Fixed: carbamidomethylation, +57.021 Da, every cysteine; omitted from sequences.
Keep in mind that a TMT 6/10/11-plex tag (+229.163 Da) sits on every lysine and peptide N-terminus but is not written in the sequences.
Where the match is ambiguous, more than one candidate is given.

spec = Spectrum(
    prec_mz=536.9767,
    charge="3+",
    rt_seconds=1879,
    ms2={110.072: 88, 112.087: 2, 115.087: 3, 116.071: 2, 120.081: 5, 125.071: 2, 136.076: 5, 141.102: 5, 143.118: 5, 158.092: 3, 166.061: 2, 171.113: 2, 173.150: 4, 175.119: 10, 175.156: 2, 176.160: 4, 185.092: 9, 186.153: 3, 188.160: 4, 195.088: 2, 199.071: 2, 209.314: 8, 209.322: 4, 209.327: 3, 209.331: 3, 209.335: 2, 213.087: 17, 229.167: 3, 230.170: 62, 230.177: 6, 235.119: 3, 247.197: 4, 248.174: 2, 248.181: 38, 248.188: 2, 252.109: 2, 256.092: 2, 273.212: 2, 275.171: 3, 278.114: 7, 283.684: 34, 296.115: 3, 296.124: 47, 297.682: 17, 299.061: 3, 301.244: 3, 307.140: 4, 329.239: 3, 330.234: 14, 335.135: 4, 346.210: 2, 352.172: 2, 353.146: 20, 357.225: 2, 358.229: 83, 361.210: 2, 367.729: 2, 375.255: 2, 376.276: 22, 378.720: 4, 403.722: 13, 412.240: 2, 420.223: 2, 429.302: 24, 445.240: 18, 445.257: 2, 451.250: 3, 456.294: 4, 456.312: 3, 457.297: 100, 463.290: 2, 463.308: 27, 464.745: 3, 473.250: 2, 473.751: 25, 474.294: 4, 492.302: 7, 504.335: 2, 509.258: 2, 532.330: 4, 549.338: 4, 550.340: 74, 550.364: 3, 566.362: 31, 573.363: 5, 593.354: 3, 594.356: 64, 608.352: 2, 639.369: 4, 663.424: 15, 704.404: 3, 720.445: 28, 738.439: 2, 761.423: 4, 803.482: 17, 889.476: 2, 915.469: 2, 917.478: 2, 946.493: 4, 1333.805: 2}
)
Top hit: QVHPDT(-h2o)GISSK (prob. 90%)
PTMs: dehydration on T6; Formula: C65[13C]8H119N17[15N]2O21; Calculated monoisotopic mass: 1607.9037 Da; Precursor error: +2.8 ppm; Share of listed intensity explained: 76%; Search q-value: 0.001
Ion assignments:
110.072	immonium H
143.118	internal GI-28
171.113	internal GI
185.092	internal PD-28
199.071	internal DT(-h2o)
213.087	internal PD
230.170	tag ion
235.119	internal HP
256.092	internal DT(-h2o)G
278.114	internal PDT(-h2o)-18
296.124	internal PDT(-h2o)
297.682	b3^2
330.234	a1
346.210	b4^2
353.146	internal PDT(-h2o)G
358.229	b1
376.276	y1
403.722	b5^2
429.302	a2
445.240	b6^2
451.250	y7-17^2
457.297	b2
463.308	y2
464.745	b7-18^2
473.751	b7^2
532.330	y3-18
550.340	y3
566.362	a3
594.356	b3
663.424	y4
720.445	y5
803.482	y6
889.476	b6
946.493	b7

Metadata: This one is from Homo sapiens. Sample details: run type: fraction series; material: cells; fraction: 8. Cleaved with trypsin. Instrument = Q Exactive HF; fragmentation = HCD.